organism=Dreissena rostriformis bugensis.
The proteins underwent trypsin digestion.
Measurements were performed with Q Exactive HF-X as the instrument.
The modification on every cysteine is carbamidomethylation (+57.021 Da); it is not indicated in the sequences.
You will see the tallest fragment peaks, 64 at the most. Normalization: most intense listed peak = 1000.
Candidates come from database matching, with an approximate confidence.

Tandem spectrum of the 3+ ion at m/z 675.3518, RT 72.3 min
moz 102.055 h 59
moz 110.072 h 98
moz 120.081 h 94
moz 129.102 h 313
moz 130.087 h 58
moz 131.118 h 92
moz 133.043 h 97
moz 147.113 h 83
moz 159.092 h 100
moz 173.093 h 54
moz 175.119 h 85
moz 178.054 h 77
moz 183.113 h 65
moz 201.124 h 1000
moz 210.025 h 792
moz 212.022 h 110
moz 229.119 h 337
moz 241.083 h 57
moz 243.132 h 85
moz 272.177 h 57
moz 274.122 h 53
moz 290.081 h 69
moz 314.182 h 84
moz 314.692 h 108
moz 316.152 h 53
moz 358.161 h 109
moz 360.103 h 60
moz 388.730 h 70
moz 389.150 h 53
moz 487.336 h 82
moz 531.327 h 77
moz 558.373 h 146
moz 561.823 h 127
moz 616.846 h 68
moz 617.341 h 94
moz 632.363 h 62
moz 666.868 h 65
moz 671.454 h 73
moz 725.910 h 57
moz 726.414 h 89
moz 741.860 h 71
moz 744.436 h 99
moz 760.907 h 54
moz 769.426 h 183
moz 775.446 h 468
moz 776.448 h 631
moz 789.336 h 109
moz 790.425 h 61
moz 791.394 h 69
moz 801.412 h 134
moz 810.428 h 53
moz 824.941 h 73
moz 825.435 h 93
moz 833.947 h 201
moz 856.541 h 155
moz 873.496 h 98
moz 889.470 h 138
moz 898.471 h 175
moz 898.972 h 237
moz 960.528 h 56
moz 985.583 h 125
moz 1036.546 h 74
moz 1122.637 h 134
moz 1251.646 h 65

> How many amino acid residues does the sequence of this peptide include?
Peptide length = 18 residues.

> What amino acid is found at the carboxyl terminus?
K (lysine).

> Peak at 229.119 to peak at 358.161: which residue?
Taking the difference yields 129.042, in agreement with glutamate (E), residue mass 129.043.

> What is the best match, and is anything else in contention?
DLEESSLQHEGQIAALRK, 0.99

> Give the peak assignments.
201.124 a2; 229.119 b2; 129.102 y1-H2O; 898.972 y16++ M+1; 833.947 y15++; 769.426 y14++; 898.471 y16++; 856.541 y8; 558.373 y5; 889.470 y16-H2O++; 1122.637 y10; 561.823 y10++; 985.583 y9; 358.161 b3; 110.072 H immonium; 617.341 y11-NH3++; 825.435 y15-NH3++; 726.414 y13++ M+1; 243.132 int(LE); 147.113 y1; 487.336 y4; 824.941 y15-H2O++; 671.454 y6; 616.846 y11-H2O++; 102.055 E immonium; 130.087 y1-NH3; 725.910 y13++; 760.907 y14-NH3++

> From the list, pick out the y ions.
y1, y4, y5, y6, y8, y9, y10, y13, y14, y15 and y16.

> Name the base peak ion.
m/z 201.124 is labelled a2, which refers to the first 2 residues (DL), charge 1+, minus CO.